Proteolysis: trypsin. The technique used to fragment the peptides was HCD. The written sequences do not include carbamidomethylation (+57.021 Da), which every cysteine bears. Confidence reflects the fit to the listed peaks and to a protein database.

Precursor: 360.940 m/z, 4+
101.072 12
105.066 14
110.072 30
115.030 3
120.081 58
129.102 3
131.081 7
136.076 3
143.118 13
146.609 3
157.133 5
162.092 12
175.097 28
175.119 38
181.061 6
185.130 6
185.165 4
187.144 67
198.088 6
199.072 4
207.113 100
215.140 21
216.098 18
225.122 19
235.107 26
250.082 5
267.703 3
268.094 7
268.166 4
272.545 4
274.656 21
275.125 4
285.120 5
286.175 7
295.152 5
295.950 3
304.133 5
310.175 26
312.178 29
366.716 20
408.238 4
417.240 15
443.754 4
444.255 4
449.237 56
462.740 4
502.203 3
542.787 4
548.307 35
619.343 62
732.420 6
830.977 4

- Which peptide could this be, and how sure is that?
  SFSQSATLAVHHR (prob. 0.99)

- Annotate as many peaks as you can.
  imm. Q: 101.07
imm. H: 110.07
imm. F: 120.08
internal-LA-CO: 157.13
y1: 175.12
internal-LA: 185.13
internal-TL-CO: 187.14
internal-SQ-H2O: 198.09
a2: 207.11
internal-TL: 215.14
internal-SQ: 216.10
y3^2+: 225.12
b2: 235.11
internal-ATL-H2O: 268.17
y4^2+: 274.66
internal-HH: 275.13
internal-ATL: 286.18
y2-NH3: 295.15
b3-H2O: 304.13
y5^2+: 310.18
y2: 312.18
y6^2+: 366.72
y7-H2O^2+: 408.24
y7^2+: 417.24
y8-H2O^2+: 443.75
y3: 449.24
y4: 548.31
y5: 619.34
y6: 732.42

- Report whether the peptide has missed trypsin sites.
  Zero missed sites.

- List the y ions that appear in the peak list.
  y1, y2, y3, y4, y5, y6 and y7.